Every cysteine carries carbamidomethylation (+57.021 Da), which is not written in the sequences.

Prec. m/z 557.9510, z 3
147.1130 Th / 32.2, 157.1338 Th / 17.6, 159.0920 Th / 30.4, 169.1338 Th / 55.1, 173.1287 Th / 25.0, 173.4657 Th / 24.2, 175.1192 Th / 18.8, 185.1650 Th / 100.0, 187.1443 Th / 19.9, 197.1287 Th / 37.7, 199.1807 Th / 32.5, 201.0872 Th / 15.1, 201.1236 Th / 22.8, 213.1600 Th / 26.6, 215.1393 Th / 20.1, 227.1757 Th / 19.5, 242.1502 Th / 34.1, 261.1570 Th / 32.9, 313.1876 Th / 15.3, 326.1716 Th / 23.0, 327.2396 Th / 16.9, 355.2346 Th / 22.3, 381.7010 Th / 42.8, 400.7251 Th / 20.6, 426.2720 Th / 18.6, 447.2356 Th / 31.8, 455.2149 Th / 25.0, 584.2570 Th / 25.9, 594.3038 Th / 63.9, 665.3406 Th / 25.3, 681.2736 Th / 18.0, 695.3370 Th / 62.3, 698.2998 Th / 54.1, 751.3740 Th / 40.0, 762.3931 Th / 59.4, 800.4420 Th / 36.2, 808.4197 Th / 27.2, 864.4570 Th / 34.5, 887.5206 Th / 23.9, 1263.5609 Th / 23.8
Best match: VIPVEEENPAFWNK, probability 99%
Modifications: none | Elemental formula: C78H114N18O23 | Calculated monoisotopic mass: 1670.8304 Da | Precursor mass error: +0.4 ppm | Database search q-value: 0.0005 | Specificity: one end was not made by the enzyme
Peak assignments:
a2+: 185.1650
y4+: 594.3038
y6+: 762.3931
internal-PVEEEN: 698.2998
y6++: 381.7010
y2+: 261.1570
y1+: 147.1130
y3+: 447.2356
imm(W): 159.0920
b2+: 213.1600
internal-PVEEE: 584.2570
y5+: 665.3406
internal-PVEE: 455.2149
y10+: 1263.5609
internal-PVE: 326.1716

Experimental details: Sample details: organism: mouse gut microbiome with Escherichia coli spike-in; material: feces peptides spiked with E. coli peptides; treatment: 13C-labeled E. coli peptide spike-in; dose: 2 atom% 13C. The enzyme used for digestion was trypsin. Data were collected with HCD fragmentation on Orbitrap Fusion.